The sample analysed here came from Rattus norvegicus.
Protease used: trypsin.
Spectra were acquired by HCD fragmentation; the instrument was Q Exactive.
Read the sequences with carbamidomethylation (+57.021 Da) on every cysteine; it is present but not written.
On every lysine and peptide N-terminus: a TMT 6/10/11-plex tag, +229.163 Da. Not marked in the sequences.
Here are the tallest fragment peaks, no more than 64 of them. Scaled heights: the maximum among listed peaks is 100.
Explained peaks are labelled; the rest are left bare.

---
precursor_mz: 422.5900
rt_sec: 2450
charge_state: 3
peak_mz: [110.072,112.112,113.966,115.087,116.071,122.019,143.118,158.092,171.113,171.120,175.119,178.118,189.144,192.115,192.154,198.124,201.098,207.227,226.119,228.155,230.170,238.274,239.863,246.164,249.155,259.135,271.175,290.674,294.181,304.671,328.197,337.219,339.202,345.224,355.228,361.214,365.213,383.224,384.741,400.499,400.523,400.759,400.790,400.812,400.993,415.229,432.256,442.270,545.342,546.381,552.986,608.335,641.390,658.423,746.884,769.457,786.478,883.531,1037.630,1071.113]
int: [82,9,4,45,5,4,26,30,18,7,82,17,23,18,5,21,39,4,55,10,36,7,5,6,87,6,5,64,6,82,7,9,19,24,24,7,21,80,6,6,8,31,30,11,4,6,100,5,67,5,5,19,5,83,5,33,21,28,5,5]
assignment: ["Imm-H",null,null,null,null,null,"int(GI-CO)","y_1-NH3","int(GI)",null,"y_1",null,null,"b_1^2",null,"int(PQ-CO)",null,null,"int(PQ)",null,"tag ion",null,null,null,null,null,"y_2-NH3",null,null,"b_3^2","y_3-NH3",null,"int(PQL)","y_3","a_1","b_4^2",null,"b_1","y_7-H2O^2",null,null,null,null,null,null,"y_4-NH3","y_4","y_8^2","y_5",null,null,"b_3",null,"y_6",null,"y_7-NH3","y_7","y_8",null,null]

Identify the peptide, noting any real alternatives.
H(ox)PQLLSGIR
Confidence: 0.90

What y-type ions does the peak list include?
y1, y3, y4, y5, y6, y7 and y8.

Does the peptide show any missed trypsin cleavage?
Count: 0.

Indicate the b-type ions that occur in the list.
b1, b3 and b4.